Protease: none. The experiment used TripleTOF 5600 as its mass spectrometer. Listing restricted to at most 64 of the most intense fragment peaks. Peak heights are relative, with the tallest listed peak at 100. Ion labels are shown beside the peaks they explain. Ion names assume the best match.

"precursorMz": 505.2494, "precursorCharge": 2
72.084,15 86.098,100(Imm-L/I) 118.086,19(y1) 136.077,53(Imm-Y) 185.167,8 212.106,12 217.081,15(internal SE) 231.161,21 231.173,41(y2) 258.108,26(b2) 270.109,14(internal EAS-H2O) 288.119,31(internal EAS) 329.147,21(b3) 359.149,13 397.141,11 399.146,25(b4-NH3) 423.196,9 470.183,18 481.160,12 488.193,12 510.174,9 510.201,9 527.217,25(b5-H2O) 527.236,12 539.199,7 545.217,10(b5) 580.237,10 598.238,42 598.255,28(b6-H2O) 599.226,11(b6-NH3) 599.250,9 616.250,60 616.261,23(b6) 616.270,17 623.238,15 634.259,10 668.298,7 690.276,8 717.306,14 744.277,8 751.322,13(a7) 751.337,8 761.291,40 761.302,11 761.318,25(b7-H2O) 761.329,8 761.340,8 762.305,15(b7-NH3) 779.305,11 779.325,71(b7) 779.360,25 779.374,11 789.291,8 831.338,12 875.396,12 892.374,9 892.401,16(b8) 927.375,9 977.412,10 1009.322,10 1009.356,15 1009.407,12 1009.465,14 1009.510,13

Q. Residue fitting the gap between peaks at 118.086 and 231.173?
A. That is a gap of 113.087, so it matches leucine or isoleucine (L/I) (residue mass 113.084).

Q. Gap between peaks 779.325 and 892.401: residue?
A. gap=113.076; residue=leucine or isoleucine (L/I); residue mass=113.084

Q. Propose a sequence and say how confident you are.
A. QEASEAYLV
P(correct): 99%

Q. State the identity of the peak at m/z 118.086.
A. The annotation at m/z 118.086 is y1, which stands for the last residue (V), charge 1+.